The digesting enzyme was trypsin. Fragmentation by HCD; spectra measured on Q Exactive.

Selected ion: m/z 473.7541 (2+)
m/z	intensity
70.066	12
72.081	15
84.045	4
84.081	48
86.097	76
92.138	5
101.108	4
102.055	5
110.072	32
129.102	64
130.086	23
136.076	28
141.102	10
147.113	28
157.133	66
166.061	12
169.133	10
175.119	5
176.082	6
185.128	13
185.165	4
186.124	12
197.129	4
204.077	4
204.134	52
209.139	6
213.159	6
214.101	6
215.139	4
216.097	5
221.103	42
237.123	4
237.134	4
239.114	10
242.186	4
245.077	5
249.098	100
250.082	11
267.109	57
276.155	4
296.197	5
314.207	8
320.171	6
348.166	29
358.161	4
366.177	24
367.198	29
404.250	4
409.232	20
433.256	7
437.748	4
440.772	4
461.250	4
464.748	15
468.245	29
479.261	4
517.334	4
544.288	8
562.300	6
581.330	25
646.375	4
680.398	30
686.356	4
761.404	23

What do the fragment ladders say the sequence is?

The precursor m/z of 473.7541 at charge 2+ translates to a neutral mass of 945.494 Da.

The y-ion series, read from the C-terminus, with a start of 19.018 (water plus a proton):
y1 147.113: +128.095 = K
y2 204.134: +57.021 = G
y3 367.198: +163.064 = Y
y4 468.245: +101.047 = T
y5 581.330: +113.085 = L/I
y6 680.398: +99.068 = V
Interval from the last y ion to the full peptide (MH+): 266.10 = a gap that fits E + H (order open)

b ladder, starting at 1.007 for a proton, read from the N-terminus:
b2 267.109: +266.102 = a gap that fits E + H (order open)
b3 366.177: +99.068 = V
b4 479.261: +113.084 = L/I

Sequence with mass gaps: [266.102 Da]VLTYGK. L is written for L/I.

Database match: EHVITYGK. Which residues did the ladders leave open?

266.102 Da is EH, whose residues add up to 266.102.
Whole peptide: calculated 945.492 Da, measured 945.494.

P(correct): 99%
Matched peaks:
72.081 → imm V
84.045 → imm E-H2O
84.081 → imm K-NH3
86.097 → imm L/I
101.108 → imm K
102.055 → a1+
110.072 → imm H
129.102 → y1-H2O+
130.086 → y1-NH3+
136.076 → imm Y
147.113 → y1+
185.165 → internal VI-CO
186.124 → y2-H2O+
197.129 → internal IT-H2O
204.134 → y2+
209.139 → internal HV-CO
213.159 → internal VI
215.139 → internal IT
237.134 → internal HV
239.114 → a2+
249.098 → b2-H2O+
267.109 → b2+
296.197 → internal VIT-H2O
314.207 → internal VIT
348.166 → b3-H2O+
366.177 → b3+
367.198 → y3+
409.232 → y7++
461.250 → b4-H2O+
464.748 → prec-H2O++
468.245 → y4+
479.261 → b4+
562.300 → b5-H2O+
581.330 → y5+
680.398 → y6+